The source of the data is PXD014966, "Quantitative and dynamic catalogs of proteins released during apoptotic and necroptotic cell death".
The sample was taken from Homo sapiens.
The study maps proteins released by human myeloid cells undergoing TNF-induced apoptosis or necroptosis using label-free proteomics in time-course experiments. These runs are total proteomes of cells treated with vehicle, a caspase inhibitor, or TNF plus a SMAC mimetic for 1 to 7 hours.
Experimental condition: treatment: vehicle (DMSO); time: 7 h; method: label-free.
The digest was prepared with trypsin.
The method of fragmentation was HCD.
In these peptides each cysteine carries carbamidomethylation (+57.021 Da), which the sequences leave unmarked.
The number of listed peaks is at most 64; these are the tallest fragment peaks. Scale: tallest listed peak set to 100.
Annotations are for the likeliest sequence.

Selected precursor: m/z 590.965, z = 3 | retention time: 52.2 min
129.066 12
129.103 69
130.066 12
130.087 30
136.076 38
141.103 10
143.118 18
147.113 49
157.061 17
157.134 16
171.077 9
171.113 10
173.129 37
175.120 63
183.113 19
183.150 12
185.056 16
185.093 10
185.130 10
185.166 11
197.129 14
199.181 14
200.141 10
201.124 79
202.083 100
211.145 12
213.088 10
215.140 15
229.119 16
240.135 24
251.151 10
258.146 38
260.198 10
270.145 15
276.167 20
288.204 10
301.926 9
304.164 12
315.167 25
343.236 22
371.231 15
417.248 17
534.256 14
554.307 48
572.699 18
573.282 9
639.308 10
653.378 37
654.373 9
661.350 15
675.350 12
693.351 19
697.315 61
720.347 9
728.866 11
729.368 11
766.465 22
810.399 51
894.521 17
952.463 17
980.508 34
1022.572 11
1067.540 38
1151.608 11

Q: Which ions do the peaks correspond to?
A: 175.120 (y1) | 185.056 (b2-NH3) | 202.083 (b2) | 304.164 (y2) | 315.167 (b3) | 417.248 (y3) | 554.307 (y4) | 653.378 (y5) | 661.350 (y11-CH4SO^2) | 693.351 (y11^2) | 720.347 (y12-NH3^2) | 728.866 (y12^2) | 729.368 (y12^2 isotope) | 766.465 (y6) | 894.521 (y7) | 1022.572 (y8) | 1151.608 (y9)

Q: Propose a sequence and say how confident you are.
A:
1. SNLASM[Oxidation]EQQIVHLER (prob. 0.99)